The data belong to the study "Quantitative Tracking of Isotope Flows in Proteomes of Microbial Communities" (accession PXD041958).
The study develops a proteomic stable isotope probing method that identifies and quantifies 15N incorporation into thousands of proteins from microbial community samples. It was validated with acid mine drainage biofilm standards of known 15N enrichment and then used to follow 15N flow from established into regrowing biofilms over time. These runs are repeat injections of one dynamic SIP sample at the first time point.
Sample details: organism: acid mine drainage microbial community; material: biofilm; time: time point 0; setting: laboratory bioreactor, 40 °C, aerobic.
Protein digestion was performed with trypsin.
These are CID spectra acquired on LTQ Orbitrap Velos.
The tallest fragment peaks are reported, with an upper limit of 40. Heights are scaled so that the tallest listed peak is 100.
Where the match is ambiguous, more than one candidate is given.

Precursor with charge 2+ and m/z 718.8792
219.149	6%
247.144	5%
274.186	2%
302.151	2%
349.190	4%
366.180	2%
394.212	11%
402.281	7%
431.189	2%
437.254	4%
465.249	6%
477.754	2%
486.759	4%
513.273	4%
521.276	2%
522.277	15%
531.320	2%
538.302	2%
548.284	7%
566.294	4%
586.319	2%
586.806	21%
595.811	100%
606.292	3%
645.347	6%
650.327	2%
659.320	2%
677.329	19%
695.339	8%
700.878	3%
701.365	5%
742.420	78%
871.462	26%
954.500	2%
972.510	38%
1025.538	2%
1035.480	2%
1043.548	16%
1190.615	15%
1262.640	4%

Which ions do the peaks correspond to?
y2 +VR at 274.19; y3 +K at 402.28; y4 +E at 531.32; y6 +PN at 742.42; y7 +E at 871.46; y8 +T at 972.51; y8(2+) at 486.76; y9 +A at 1043.55; y9(2+) at 522.28; y10 +F at 1190.62; y10(2+) at 595.81; y11(2+) +V at 645.35; b2 +FV at 247.14; b3 +F at 394.21; b4 +A at 465.25; b5 +T at 566.29; b6 +E at 695.34; b9 +PNE at 1035.48; b11 +KV at 1262.64; y8-H2O at 954.50; y8-H2O(2+) at 477.75; y9-H2O at 1025.54; y9-H2O(2+) at 513.27; y10-H2O(2+) at 586.81; b5-H2O at 548.28; b6-H2O at 677.33; a2 at 219.15; a4 at 437.25; a5 at 538.30

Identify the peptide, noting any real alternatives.
* FVFATEPNEKVR: 0.99

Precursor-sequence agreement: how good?
Compared with the calculated m/z (718.8803), the error amounts to -1.5 ppm.

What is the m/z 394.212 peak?
It is b3 at m/z 394.212: the first 3 residues (FVF), charge 1+.